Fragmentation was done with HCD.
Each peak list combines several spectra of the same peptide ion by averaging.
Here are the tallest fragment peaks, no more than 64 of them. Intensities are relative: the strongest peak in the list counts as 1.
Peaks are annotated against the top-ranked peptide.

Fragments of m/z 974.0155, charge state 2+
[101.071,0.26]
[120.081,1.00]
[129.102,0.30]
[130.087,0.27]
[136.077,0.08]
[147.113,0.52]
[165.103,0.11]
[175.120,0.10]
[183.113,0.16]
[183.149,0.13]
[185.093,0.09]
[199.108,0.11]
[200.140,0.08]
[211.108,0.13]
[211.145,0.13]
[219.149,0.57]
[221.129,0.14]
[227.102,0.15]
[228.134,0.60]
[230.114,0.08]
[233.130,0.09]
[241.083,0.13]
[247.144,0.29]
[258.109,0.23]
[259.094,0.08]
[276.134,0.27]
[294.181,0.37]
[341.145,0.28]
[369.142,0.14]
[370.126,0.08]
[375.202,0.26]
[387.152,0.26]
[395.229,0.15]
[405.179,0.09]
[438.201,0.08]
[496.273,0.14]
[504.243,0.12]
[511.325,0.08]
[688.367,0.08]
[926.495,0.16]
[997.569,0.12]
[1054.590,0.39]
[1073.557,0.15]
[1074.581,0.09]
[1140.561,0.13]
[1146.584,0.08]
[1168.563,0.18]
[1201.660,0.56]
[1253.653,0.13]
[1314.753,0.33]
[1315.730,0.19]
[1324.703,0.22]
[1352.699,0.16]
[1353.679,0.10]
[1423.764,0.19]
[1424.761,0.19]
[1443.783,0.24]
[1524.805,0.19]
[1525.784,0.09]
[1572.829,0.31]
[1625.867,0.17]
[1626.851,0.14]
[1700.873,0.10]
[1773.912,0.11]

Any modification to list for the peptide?
Yes, record a sodium ion in place of a proton on the C-terminus.

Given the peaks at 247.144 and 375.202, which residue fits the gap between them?
The gap comes to 128.058. The residue that fits is glutamine (Q), residue mass 128.059.

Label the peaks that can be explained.
688.367 = y6 | 997.569 = y9 | 1054.590 = y10 | 1201.660 = y11 | 1314.753 = y12 | 1443.783 = y13 | 1572.829 = y14 | 1700.873 = y15 | 247.144 = b2 | 375.202 = b3 | 504.243 = b4 | 1146.584 = b10 | 219.149 = a2 | 369.142 = int. QEE-H2O | 387.152 = int. QEE | 405.179 = int. FQE | 101.071 = Q immonium | 120.081 = F immonium

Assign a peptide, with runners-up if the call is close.
VFQEEIFGPVLAVTTFK with a sodium ion in place of a proton (+21.982 Da); the site is not settled (0.99)

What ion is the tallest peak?
That peak, m/z 120.081, is F immonium: the immonium ion of phenylalanine.

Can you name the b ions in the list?
b2, b3, b4 and b10.